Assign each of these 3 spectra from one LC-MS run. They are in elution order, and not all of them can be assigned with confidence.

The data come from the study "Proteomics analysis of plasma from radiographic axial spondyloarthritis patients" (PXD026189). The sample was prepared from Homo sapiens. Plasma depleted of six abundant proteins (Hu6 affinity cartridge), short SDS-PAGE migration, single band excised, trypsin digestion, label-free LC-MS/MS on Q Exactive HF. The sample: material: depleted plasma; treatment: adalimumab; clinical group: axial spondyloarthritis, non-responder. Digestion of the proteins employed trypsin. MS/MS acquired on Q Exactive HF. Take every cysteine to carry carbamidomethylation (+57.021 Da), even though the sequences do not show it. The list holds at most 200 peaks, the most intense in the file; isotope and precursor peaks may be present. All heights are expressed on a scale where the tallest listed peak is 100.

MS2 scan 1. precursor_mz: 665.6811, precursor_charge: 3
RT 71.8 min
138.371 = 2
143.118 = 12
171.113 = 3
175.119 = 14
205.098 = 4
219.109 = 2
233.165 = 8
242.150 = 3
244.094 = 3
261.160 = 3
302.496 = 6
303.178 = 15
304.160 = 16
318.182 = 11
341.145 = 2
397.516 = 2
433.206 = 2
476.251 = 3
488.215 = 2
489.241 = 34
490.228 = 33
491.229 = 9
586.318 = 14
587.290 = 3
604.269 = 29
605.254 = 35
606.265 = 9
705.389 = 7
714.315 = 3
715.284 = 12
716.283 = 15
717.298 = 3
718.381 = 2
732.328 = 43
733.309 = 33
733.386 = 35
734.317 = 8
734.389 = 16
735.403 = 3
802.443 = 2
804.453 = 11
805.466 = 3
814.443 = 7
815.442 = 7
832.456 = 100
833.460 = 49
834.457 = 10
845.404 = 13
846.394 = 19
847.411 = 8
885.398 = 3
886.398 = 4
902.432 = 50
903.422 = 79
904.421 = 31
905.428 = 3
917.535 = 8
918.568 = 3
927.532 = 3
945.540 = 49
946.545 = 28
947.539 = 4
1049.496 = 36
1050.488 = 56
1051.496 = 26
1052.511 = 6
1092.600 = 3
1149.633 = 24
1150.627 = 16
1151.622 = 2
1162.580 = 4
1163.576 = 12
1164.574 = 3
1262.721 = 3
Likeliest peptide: KVEGTAFVIFGIQDGEQ[Deamidated]R
Probability correct: 85%
Lower-ranked matches: KVEGTAFVIFGIQDGEQR at M+1, probability 5%
Either deamidation, or the instrument picked a heavier isotope.
Modified residues: deamidation on Q17 | Explained intensity: 76% | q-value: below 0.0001
Peak labels (best match):
mz,ion
143.118,internal GI-CO
171.113,internal GI
175.119,y1+
205.098,internal FG
233.165,internal IF-CO
242.150,internal IQ
244.094,internal QD
261.160,internal IF
304.160,y2+
318.182,internal AFV
433.206,y3+
490.228,y4+
491.229,y4+ isotope
586.318,b6+
605.254,y5+
705.389,a7+
716.283,y6-NH3+
733.309,y6+
733.386,b7+
734.317,y6+ isotope
734.389,b7+ isotope
814.443,b8-H2O+
815.442,b8-H2O+ isotope
832.456,b8+
833.460,b8+ isotope
834.457,b8+ 2nd isotope
846.394,y7+
885.398,y8-H2O+
886.398,y8-NH3+
902.432,b17-NH3++
903.422,y8+
904.421,y8+ isotope
905.428,y8+ 2nd isotope
927.532,b9-H2O+
945.540,b9+
946.545,b9+ isotope
1050.488,y9+
1051.496,y9+ isotope
1092.600,b10+
1149.633,b11+
1150.627,b11+ isotope
1151.622,b11+ 2nd isotope
1163.576,y10+
1164.574,y10+ isotope
1262.721,b12+

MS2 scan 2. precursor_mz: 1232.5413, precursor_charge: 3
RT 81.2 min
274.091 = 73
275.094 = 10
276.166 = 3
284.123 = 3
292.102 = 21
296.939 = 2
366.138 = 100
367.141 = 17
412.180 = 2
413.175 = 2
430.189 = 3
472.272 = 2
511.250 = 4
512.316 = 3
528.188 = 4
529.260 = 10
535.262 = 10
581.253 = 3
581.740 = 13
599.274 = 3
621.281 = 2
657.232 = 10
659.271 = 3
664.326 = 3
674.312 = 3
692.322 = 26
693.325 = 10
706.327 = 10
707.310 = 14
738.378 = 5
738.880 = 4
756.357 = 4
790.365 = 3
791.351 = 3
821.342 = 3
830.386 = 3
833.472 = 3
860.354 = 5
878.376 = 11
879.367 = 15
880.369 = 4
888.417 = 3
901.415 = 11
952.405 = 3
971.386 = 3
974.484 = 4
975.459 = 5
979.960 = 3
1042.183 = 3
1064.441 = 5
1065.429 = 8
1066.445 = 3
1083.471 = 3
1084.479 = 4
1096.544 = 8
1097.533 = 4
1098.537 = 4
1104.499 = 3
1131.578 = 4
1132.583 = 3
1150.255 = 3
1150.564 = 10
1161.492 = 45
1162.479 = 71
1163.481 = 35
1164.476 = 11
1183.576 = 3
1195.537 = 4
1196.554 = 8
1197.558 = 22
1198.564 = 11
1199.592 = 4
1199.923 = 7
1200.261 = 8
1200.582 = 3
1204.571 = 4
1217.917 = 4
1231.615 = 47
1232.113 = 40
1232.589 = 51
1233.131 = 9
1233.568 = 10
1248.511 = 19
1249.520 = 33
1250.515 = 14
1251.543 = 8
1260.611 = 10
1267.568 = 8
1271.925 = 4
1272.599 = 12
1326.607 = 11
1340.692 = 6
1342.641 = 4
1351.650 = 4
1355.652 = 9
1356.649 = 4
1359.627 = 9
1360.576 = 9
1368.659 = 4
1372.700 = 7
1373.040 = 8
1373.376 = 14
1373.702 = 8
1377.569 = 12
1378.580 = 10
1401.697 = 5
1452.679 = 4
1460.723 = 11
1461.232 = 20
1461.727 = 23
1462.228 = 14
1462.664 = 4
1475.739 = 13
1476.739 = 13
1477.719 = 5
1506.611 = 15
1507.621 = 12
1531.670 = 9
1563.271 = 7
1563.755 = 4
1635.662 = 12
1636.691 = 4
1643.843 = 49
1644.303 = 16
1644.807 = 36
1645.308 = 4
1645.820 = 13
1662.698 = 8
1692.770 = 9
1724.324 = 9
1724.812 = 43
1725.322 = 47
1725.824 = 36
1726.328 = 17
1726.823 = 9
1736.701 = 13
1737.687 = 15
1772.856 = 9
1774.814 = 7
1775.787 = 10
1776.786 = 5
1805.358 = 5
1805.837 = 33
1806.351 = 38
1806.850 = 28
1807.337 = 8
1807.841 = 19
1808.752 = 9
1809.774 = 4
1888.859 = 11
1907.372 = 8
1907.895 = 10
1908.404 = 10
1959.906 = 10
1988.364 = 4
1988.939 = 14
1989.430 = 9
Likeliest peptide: ADDKVYPGEQ[Deamidated]YTYMLLATEEQSPGEGDGN[Deamidated]CVTR
Probability correct: 75%
Lower-ranked matches: ADDKVYPGEQ[Deamidated]YTYMLLATEEQ[Deamidated]SPGEGDGNCVTR, probability 15%
The peaks do not settle the modification site.
Peak labels (best match):
mz,ion
276.166,y2+
284.123,internal PGE
412.180,b4-H2O+
430.189,b4+
511.250,b5-H2O+
529.260,b5+
535.262,y4+
581.740,y11++
664.326,a6+
674.312,b6-H2O+
692.322,b6+
693.325,b6+ isotope
707.310,y6+
860.354,y16-NH3++
879.367,y8+
880.369,y8+ isotope
952.405,y18-NH3++
975.459,b9+
1065.429,y10+
1104.499,b10+
1162.479,y11+
1163.481,y11+ isotope
1164.476,y11+ 2nd isotope
1249.520,y12+
1250.515,y12+ isotope
1267.568,b11+
1377.569,y13+
1378.580,y13+ isotope
1506.611,y14+
1507.621,y14+ isotope
1531.670,b13+
1635.662,y15+
1662.698,b14+
1736.701,y16+
1775.787,b15+
1776.786,b15+ isotope
1888.859,b16+
1959.906,b17+

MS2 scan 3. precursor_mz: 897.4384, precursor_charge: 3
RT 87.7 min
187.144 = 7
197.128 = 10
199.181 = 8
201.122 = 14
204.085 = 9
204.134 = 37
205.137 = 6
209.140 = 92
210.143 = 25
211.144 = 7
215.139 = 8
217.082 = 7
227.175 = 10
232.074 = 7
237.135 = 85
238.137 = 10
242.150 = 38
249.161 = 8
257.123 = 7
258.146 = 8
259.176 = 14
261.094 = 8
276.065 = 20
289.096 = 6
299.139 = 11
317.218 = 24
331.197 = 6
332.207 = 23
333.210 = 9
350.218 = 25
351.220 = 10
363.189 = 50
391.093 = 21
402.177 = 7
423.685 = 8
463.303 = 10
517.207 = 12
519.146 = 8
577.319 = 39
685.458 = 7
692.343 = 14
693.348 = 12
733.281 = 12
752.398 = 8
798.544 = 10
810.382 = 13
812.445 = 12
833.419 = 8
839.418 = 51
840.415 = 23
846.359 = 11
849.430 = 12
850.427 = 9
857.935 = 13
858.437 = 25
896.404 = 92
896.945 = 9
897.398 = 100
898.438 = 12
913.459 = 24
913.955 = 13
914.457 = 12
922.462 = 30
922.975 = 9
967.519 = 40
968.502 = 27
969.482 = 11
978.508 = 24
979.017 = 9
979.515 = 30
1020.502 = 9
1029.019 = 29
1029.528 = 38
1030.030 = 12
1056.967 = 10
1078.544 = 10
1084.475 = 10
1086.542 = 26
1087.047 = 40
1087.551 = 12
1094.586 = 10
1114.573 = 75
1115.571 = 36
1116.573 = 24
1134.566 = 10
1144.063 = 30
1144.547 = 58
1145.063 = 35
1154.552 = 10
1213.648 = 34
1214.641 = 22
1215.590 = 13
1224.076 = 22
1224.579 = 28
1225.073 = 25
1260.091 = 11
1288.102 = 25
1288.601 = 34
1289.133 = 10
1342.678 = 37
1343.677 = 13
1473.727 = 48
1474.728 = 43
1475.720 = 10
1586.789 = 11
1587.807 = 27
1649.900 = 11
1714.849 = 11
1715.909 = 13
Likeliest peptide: LGACN[Deamidated]DTLQQLMEVFKFDTISEK at M+2
Probability correct: 90%
Modified residues: deamidation on N5 | Explained intensity: 56%
Peak labels:
mz,ion
187.144,internal TL-CO
197.128,internal TL-H2O
201.122,internal IS
215.139,internal TL
217.082,internal DT
232.074,internal AC
242.150,b3+
257.123,internal QQ
258.146,y2-H2O+
276.065,internal CN[Deamidated]
289.096,internal GAC
363.189,y3+
391.093,internal CN[Deamidated]D
402.177,b4+
517.207,b5+
577.319,y5+
692.343,y6+
693.348,y6+ isotope
733.281,b7+
839.418,y7+
840.415,y7+ isotope
846.359,b8+
849.430,y14-NH3++
857.935,y14++
858.437,y14++ isotope
913.459,y15-NH3++
913.955,y15-NH3++ isotope
914.457,y15-NH3++ 2nd isotope
967.519,y8+
978.508,y16++
979.017,y16++ isotope
979.515,y16++ 2nd isotope
1020.502,y17-NH3++
1029.019,y17++
1029.528,y17++ isotope
1030.030,y17++ 2nd isotope
1084.475,b10-H2O+
1086.542,y18++
1087.047,y18++ isotope
1087.551,y18++ 2nd isotope
1114.573,y9+
1115.571,y9+ isotope
1116.573,y9+ 2nd isotope
1144.063,y19++
1154.552,b20-H2O++
1213.648,y10+
1214.641,y10+ isotope
1215.590,b11+
1224.076,y20++
1224.579,y20++ isotope
1225.073,y20++ 2nd isotope
1288.102,y22++
1288.601,y22++ isotope
1342.678,y11+
1343.677,y11+ isotope
1473.727,y12+
1474.728,y12+ isotope
1475.720,y12+ 2nd isotope
1586.789,y13+
1714.849,y14+